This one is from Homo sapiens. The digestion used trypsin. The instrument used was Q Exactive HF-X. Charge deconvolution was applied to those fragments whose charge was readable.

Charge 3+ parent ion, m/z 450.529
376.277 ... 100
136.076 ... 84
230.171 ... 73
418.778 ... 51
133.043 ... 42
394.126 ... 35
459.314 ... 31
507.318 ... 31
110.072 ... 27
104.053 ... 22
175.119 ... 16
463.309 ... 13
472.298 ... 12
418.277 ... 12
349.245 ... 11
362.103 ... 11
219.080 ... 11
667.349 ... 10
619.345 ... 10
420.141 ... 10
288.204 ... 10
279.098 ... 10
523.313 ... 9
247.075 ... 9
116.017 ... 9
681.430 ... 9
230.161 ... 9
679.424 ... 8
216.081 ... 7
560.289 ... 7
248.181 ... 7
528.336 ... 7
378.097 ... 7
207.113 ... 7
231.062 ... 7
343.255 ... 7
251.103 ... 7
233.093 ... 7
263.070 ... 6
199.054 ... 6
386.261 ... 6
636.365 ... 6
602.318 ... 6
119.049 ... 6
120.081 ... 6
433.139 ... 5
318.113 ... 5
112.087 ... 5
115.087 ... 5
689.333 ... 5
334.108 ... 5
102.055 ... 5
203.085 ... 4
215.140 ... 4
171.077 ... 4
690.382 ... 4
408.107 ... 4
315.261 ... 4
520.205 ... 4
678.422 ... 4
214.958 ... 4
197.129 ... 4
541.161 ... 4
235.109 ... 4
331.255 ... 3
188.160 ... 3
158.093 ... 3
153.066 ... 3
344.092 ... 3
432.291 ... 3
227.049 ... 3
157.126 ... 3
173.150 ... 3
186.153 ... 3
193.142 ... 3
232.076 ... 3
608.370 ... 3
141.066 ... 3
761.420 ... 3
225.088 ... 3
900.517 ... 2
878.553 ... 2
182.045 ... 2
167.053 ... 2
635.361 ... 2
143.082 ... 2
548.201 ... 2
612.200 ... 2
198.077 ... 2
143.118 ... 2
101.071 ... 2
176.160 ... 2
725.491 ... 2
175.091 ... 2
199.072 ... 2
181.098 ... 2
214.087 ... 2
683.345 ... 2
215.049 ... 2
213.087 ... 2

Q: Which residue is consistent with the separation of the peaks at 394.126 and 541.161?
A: With a residue mass of 147.035, methionine (M) with oxidation matches the gap of 147.035.

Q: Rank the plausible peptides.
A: YDDM[Oxidation]AAC[Carbamidomethyl]MK[TMT6plex] - 0.98

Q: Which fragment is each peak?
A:
m/z 104.053: immonium M
m/z 133.043: immonium C(cam)
m/z 136.076: immonium Y
m/z 230.171: whole tag
m/z 251.103: a(2)+
m/z 279.098: b(2)+
m/z 334.108: internal DM[Oxidation]A
m/z 376.277: y(1)+
m/z 378.097: internal DDM[Oxidation]
m/z 394.126: b(3)+
m/z 507.318: y(2)+
m/z 541.161: b(4)+
m/z 548.201: b(5)-CH4SO+
m/z 612.200: b(5)+
m/z 667.349: y(3)+

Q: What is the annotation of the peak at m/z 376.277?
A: That's y(1)+ at m/z 376.277, in other words the last residue (K), charge 1+.

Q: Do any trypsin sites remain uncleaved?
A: The peptide contains none.

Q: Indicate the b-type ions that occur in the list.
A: b2, b3, b4 and b5.